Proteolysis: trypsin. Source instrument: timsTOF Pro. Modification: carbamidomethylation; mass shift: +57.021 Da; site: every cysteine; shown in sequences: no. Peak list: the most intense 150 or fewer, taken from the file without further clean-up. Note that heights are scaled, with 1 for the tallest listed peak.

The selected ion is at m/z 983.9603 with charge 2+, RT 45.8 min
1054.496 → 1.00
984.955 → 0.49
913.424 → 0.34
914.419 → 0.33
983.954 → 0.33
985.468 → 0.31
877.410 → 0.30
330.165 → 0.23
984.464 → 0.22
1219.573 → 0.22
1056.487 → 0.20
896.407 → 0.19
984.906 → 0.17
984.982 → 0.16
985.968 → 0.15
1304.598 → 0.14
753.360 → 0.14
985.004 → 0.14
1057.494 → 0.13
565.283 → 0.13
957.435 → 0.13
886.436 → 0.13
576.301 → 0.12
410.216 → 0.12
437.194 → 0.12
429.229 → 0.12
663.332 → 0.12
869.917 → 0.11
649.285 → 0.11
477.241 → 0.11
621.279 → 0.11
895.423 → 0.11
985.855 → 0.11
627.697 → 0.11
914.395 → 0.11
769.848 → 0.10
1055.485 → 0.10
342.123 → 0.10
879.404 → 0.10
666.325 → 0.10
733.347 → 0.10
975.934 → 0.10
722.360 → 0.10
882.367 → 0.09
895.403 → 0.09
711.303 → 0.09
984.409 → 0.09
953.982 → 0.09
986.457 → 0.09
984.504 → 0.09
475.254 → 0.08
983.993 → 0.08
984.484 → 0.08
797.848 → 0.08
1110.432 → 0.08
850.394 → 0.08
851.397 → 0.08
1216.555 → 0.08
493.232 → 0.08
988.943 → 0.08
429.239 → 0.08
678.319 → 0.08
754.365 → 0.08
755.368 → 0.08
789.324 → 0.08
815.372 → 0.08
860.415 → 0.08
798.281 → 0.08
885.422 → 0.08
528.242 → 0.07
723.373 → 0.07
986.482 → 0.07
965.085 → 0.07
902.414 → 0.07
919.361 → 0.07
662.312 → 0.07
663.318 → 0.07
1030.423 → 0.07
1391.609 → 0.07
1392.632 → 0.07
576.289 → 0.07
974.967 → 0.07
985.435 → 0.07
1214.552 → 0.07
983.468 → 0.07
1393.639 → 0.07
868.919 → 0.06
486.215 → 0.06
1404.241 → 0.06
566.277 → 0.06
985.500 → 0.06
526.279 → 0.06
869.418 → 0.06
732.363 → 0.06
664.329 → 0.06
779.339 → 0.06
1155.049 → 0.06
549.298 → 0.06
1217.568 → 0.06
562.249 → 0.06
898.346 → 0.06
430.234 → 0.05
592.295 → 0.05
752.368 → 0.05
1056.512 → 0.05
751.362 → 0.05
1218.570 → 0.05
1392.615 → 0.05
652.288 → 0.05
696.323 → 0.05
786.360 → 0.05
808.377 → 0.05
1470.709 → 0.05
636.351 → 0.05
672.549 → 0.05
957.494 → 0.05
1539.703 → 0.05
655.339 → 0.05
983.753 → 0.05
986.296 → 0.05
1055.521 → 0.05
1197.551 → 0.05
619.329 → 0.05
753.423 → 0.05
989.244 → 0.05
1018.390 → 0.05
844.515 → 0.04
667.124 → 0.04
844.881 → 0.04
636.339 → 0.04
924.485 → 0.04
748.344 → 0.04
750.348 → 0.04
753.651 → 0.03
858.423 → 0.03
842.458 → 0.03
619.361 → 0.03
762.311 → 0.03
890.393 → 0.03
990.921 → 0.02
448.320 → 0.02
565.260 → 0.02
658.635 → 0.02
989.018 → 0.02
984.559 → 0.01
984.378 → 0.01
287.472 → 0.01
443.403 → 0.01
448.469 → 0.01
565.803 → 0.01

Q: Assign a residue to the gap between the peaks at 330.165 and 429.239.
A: The distance between the peaks is 99.074, which fits the residue mass of valine (V), 99.068.

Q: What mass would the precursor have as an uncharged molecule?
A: By the relation M = (m/z − 1.00728) × 2, M is 1965.906 Da.

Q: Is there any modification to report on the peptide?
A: No reportable modification.

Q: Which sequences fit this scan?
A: TEVVFSSYPGFSTSETTK (prob. 0.99)

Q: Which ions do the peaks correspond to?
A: b3 at 330.165, b4 at 429.239, internal EVVF at 475.254, y5 at 565.283, b5 at 576.301, b6 at 663.332, y6 at 666.325, y13++ at 696.323, b7-H2O at 732.363, y7 at 753.360, y7 M+1 at 754.365, y14++ at 769.848, y16-NH3++ at 860.415, y16++ at 868.919, y16++ M+1 at 869.418, y16++ M+2 at 869.917, b8-H2O at 895.423, b8 at 913.424, b8 M+1 at 914.419, y9 at 957.435, prec-H2O++ at 974.967, y10 at 1054.496, b11 at 1214.552, y12 at 1304.598, y13 at 1391.609, y13 M+1 at 1392.615